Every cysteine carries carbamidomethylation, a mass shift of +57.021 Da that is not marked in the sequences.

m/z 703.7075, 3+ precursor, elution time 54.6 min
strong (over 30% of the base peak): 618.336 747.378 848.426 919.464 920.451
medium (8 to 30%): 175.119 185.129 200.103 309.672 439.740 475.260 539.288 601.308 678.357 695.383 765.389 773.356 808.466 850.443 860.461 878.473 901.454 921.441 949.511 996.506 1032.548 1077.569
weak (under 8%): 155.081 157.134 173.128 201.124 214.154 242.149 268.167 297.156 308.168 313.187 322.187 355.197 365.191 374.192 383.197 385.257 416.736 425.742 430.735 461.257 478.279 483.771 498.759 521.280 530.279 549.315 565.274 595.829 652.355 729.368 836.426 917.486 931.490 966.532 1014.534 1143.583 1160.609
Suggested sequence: IGHGLAESLAQLATEPAQFR
Match confidence: 99%
Mods: none; Monoisotopic mass: 2108.1015 Da; Error: -0.4 ppm; Share of listed intensity explained: 76%; Backbone bonds with an ion: 15 of 19; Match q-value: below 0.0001; Protein: Serine/threonine protein phosphatase (FRAAL0280, Q0RTY8); Measured neutral mass: 2108.101 Da; Residues the ladder does not order: I1-G4, A17-Q18
Marked peaks: y1 = 175.119; y2 = 322.187; y4 = 521.280; y5 = 618.336; y5^2 = 309.672; y6 = 747.378; y6^2 = 374.192; y7 = 848.426; y8 = 919.464; y9 = 1032.548; y10 = 1160.609; b4 = 365.191; b5 = 478.279; b6 = 549.315; b7 = 678.357; b8 = 765.389; b8^2 = 383.197; b9 = 878.473; b9^2 = 439.740; b10 = 949.511; b10^2 = 475.260; b11 = 1077.569; b11^2 = 539.288; b12^2 = 595.829; y5-17 = 601.308; y6-18 = 729.368; y8-18 = 901.454; y9-18 = 1014.534; y10-17 = 1143.583; b9-18 = 860.461; b9-18^2 = 430.735; b11-18^2 = 530.279; internal-LA-28 = 157.134; internal-SL-28 = 173.128; internal-LA = 185.129; internal-AQ = 200.103; internal-SL = 201.124; internal-QL-28 = 214.154; internal-QL = 242.149; internal-PAQ = 297.156; internal-LAQ = 313.187
Looks chimeric with: RPAALADIPPLPGDNLDPLR [z=3] - y3 = 385.257; b7 = 695.383; b8 = 808.466; y9 = 996.506

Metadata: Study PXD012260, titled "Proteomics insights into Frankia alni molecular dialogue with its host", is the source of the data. Derived from Frankia alni ACN14a. Conditions of this sample: strain: ACN14a. The peptides result from digestion with trypsin. Data were collected on Q Exactive.